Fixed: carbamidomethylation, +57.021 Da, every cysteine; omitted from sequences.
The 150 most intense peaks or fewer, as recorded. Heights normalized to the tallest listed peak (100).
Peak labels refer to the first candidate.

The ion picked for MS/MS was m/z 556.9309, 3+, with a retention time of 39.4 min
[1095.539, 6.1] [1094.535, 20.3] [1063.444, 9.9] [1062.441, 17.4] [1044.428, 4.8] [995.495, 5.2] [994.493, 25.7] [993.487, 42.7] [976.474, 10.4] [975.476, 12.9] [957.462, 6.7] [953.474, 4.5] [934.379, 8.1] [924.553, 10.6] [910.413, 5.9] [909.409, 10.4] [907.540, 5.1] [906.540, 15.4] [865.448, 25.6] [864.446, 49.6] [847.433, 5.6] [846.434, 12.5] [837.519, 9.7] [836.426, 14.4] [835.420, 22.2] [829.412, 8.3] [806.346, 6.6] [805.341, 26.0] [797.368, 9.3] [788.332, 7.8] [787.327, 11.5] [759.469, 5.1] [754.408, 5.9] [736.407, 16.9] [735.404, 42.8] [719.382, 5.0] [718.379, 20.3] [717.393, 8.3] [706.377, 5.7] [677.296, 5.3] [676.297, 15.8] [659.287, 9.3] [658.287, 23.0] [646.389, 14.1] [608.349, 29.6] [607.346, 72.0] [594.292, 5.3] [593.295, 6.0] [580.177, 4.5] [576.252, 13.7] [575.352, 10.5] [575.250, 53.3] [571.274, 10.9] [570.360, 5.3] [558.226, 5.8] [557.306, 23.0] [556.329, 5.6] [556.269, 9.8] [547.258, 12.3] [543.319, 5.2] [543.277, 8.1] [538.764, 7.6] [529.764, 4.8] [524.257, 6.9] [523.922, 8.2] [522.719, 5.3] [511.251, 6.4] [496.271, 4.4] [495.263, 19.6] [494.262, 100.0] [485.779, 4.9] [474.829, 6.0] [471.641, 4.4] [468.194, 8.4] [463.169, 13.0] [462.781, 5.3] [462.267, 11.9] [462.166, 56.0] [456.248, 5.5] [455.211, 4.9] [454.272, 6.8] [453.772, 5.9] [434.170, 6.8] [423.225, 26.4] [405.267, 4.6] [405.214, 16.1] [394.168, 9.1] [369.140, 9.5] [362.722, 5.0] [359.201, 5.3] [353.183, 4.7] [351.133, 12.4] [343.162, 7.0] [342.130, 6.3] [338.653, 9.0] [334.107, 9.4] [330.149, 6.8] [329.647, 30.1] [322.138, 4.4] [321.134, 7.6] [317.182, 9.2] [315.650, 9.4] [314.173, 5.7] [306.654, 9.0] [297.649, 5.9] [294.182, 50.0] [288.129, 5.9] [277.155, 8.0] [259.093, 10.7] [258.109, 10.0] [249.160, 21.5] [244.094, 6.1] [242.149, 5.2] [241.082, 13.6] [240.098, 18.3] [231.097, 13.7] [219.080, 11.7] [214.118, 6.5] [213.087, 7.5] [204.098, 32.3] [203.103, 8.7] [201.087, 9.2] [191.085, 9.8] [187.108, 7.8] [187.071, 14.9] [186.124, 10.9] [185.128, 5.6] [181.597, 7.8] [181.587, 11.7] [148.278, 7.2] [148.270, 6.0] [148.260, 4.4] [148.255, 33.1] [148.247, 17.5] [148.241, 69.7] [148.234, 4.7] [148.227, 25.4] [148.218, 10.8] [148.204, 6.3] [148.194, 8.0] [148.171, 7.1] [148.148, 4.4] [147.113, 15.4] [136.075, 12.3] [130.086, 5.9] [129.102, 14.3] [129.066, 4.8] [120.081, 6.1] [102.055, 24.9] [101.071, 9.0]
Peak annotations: y1 (147.113) | y2 (294.182) | y3 (423.225) | y4 (494.262) | y5 (607.346) | y6 (735.404) | y7 (864.446) | y8 (993.487) | y9 (1094.535) | b2 (219.080) | b3 (334.107) | b4 (462.166) | b5 (575.250) | b6 (676.297) | b7 (805.341) | b8 (934.379) | b9 (1062.441) | y1-H2O (129.102) | y1-NH3 (130.086) | y2-NH3 (277.155) | y3-H2O (405.214) | y6-H2O (717.393) | y6-NH3 (718.379) | y6-H2O++ (359.201) | y7-H2O (846.434) | y8-H2O (975.476) | y9-H2O++ (538.764) | b5-CH4SO (511.251) | b6-H2O (658.287) | b7-H2O (787.327) | b9-H2O (1044.428) | a2 (191.085) | a4 (434.170) | a5 (547.258) | int(IA) (185.128) | int(AD) (187.071) | int(AE) (201.087) | int(TE-CO) (203.103) | int(TE-H2O) (213.087) | int(TE) (231.097) | int(EQ-H2O) (240.098) | int(EE-H2O) (241.082) | int(QL) (242.149) | int(DQ) (244.094) | int(EQ) (258.109) | int(EE) (259.093) | int(IAE) (314.173) | Imm-Q (101.071) | Imm-E (102.055) | Imm-F (120.081) | b4 13C (463.169) | y4 13C (495.263) | y4 13C2 (496.271) | b5 13C (576.252) | y5 13C (608.349) | b6-H2O 13C (659.287) | b6 13C (677.296) | y6-NH3 13C (719.382) | y6 13C (736.407) | b7-H2O 13C (788.332) | b7 13C (806.346) | y7-H2O 13C (847.433) | y7 13C (865.448) | y8-H2O 13C (976.474) | y8 13C (994.493) | y8 13C2 (995.495) | b9 13C (1063.444) | y9 13C (1095.539)
Top hit: M[Oxidation]ADQLTEEQIAEFK
Assignment confidence: very strong
Mods: oxidation on M1
Molecular formula: C71H113N17O27S
Precursor error: -0.2 ppm
Explained intensity: 59%
Cleavages seen: 12 of 13
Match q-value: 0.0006
Organism: Homo sapiens
Measured neutral mass: 1667.771 Da
Order not fixed by the main ion series: M1-A2

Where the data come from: The proteins underwent trypsin digestion. Measurements were performed with Orbitrap Eclipse as the instrument.